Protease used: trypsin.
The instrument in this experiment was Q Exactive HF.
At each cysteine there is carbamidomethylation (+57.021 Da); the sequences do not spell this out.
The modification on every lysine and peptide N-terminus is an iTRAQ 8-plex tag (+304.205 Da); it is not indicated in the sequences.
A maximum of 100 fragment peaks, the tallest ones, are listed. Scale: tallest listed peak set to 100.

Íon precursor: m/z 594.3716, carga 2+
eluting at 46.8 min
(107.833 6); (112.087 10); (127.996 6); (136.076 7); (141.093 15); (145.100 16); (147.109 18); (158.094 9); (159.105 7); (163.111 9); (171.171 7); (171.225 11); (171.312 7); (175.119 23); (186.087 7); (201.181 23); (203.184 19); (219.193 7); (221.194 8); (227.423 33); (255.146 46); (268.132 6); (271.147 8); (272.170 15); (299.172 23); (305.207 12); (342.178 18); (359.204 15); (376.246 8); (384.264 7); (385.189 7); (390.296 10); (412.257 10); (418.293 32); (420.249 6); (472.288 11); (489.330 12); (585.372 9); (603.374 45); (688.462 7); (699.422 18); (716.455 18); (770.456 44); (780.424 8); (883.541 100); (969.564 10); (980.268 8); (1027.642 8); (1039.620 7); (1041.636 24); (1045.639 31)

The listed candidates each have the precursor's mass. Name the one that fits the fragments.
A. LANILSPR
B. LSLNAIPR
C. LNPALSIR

A, LANILSPR. b and y ions matched to peaks: 11 for A, 4 for B and 3 for C.

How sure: 99%
Annotation: imm. R-NH3 (112.087) | y1-NH3 (158.094) | y1 (175.119) | y2-NH3 (255.146) | y2 (272.170) | ANI internal (299.172) | y3-NH3 (342.178) | y3 (359.204) | a1 (390.296) | ANIL internal (412.257) | b1 (418.293) | y4 (472.288) | b2 (489.330) | y5 (585.372) | b3 (603.374) | a4 (688.462) | y6 (699.422) | b4 (716.455) | y7 (770.456)